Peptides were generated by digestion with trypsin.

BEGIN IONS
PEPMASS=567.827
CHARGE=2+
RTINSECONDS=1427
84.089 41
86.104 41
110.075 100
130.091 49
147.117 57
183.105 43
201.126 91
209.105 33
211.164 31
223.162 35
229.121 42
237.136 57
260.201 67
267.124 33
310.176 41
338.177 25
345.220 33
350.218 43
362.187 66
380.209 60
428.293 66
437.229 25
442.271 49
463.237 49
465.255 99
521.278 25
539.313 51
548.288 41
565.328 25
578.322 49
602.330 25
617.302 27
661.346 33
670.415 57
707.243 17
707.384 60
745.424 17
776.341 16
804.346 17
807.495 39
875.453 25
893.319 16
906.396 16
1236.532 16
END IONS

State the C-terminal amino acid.
That is lysine (K).

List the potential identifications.
1. DLVHIEPALK (99%)

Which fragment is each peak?
imm(H)	110.075
y1-NH3+	130.091
y1+	147.117
a2+	201.126
b2+	229.121
int(VH)	237.136
y2+	260.201
b3-H2O+	310.176
int(LVH)	350.218
y4+	428.293
b4+	465.255
y5-H2O+	539.313
b5+	578.322
y6+	670.415
b6+	707.384
y7+	807.495
b8+	875.453

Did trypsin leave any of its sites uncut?
Missed cleavages: none.

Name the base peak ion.
m/z 110.075 is due to imm(H), that is, the immonium ion of histidine.